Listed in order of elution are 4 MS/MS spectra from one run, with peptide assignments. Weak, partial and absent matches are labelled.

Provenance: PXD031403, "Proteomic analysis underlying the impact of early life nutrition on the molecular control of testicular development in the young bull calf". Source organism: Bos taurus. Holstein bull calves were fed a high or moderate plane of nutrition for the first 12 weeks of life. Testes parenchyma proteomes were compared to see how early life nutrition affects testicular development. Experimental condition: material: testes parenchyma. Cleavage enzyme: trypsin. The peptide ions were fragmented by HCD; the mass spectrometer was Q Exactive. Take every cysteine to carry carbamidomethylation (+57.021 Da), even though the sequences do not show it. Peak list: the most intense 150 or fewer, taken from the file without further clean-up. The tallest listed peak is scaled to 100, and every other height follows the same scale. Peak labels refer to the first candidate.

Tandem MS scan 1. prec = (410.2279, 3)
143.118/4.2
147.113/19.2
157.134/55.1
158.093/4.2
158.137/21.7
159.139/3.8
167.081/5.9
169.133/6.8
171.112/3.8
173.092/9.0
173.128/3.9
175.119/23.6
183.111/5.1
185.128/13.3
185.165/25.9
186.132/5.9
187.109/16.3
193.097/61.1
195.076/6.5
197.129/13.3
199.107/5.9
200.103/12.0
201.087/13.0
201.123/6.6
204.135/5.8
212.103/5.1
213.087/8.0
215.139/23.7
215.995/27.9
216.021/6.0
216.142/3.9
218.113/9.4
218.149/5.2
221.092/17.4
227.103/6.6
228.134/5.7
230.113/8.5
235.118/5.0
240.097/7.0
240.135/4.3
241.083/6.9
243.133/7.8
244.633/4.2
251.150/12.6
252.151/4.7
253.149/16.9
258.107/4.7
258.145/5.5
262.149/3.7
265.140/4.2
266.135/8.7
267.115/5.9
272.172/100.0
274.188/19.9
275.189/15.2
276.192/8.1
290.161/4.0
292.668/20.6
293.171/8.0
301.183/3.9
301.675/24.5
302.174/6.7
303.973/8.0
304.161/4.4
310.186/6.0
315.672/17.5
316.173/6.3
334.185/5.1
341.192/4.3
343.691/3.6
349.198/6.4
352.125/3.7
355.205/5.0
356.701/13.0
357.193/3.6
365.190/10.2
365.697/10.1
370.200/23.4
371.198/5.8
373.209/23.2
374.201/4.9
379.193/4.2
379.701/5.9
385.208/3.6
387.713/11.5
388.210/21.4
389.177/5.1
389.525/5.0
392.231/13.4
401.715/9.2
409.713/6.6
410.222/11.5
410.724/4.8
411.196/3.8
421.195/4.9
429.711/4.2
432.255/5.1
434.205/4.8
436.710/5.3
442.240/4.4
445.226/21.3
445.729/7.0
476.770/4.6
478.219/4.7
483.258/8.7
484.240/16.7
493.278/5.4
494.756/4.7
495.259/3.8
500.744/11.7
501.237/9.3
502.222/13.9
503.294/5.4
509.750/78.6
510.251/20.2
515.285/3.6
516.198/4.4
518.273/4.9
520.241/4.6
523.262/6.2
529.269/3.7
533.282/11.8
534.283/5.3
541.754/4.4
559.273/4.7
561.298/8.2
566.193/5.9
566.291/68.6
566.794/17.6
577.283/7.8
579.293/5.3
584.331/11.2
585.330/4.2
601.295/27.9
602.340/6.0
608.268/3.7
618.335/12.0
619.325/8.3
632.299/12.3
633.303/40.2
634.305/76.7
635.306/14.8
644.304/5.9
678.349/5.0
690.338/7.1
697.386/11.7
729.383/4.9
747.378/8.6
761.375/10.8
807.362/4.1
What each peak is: 175.12 y1 +R, 272.17 y2 +P, 387.71 y6^2, 230.11 b2 +QT, 228.13 b4^2 +KP, 158.09 y1-17, 379.19 y6-17^2, 212.10 b2-18, 213.09 b2-17, 601.30 b5-17
Putative IDs:
* QTKPYELPPR (confidence 0.55)
* other (confidence 0.45)

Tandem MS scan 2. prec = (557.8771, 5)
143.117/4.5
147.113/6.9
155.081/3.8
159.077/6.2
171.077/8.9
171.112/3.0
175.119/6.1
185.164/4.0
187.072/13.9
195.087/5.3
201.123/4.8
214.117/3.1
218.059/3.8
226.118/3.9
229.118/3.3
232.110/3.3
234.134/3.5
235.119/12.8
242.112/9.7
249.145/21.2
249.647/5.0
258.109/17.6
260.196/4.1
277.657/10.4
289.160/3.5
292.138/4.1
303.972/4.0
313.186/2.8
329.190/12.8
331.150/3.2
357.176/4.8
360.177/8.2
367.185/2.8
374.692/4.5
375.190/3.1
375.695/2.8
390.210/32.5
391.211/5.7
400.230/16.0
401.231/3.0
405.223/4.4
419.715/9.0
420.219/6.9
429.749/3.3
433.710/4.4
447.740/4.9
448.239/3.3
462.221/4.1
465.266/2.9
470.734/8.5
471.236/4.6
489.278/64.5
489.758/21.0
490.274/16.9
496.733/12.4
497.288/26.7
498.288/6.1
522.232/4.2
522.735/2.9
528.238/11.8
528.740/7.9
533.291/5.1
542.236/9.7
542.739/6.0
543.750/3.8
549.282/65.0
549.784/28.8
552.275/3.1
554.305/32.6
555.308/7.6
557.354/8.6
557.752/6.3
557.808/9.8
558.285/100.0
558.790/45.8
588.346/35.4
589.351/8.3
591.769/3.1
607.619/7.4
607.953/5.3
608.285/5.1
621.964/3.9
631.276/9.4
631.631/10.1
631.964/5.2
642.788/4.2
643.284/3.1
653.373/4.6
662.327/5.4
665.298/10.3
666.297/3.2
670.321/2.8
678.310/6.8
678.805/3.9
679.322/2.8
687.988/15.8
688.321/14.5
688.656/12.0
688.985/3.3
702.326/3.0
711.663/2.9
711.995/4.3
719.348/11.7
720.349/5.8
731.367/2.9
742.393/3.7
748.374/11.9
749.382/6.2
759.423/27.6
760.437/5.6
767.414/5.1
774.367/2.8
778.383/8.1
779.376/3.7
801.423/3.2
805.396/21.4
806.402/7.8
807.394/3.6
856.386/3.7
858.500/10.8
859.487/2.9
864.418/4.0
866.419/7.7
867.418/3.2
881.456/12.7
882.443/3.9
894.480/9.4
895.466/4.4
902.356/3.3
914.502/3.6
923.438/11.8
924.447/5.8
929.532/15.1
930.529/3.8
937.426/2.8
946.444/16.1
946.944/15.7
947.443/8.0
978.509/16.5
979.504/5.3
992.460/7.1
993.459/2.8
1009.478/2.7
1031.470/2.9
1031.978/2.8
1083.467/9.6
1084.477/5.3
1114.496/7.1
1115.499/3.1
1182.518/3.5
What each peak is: nothing assigned
Putative IDs: none found

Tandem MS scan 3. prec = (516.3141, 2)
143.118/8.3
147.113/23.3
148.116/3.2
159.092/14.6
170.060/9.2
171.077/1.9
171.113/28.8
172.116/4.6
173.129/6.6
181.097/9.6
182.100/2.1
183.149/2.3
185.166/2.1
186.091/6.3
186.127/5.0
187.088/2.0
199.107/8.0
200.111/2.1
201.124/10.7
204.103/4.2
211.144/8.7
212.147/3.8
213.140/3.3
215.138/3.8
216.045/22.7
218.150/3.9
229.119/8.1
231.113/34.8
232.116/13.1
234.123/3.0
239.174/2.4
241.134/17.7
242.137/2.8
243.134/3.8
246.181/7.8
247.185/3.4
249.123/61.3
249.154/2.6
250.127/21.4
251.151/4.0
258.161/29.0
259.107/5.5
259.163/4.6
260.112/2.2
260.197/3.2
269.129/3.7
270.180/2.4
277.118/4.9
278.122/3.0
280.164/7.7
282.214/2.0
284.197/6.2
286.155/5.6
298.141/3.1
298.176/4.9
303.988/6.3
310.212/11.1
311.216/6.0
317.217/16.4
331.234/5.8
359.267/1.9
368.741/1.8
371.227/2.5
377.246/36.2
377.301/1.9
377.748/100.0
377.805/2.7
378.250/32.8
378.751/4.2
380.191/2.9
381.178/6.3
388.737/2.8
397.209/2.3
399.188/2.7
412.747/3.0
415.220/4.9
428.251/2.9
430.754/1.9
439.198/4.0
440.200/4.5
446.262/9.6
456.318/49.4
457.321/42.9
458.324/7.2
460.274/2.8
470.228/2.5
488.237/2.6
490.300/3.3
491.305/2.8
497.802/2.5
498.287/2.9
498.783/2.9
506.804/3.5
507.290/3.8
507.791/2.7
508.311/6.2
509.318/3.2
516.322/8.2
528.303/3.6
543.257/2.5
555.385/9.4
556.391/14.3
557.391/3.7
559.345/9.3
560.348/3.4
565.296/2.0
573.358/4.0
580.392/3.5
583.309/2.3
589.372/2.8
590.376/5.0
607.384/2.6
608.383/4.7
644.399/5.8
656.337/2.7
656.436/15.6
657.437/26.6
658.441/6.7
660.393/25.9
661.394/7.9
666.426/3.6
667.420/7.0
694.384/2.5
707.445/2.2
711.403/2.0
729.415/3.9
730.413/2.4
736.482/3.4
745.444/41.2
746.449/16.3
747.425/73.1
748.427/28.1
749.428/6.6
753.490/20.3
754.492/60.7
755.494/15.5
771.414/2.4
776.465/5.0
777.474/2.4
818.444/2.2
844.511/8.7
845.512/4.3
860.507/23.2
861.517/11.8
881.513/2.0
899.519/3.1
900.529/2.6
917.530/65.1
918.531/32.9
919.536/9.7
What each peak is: nothing assigned
Putative IDs: not identified
Part of the spectrum fits: EFPTVPLVK (2+, m/z 515.30): 147.11 y1, 246.18 y2, 277.12 b2, 359.27 y3, 456.32 y4, 555.39 y5, 656.44 y6, 753.49 y7

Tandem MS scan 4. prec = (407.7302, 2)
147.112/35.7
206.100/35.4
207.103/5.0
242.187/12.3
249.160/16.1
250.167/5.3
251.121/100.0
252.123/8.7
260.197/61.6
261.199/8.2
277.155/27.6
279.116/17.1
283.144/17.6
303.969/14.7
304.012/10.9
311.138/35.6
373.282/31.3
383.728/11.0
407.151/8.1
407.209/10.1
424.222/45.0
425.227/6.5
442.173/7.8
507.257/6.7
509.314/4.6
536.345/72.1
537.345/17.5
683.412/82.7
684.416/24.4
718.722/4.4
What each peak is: nothing assigned
Putative IDs: not identified